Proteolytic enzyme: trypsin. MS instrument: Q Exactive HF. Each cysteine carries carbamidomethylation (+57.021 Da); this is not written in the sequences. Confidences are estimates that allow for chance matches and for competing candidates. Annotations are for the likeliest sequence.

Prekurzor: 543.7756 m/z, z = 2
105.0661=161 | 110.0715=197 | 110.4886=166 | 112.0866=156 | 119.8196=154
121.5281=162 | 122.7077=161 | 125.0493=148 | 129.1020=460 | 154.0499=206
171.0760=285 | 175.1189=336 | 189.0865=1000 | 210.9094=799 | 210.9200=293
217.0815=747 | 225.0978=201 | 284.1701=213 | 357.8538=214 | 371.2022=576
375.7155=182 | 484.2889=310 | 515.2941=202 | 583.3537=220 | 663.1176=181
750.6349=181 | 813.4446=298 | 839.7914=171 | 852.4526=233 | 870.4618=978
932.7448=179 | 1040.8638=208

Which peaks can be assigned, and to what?
imm H at 110.0715, y1-H2O at 129.1020, a2 at 189.0865, b2 at 217.0815, SH internal at 225.0978, y2 at 284.1701, y3 at 371.2022, y4 at 484.2889, y5 at 583.3537, y7 at 813.4446, y8-H2O at 852.4526, y8 at 870.4618

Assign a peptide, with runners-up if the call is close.
SEGTEVISHK
P(correct): 0.99

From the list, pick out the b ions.
b2.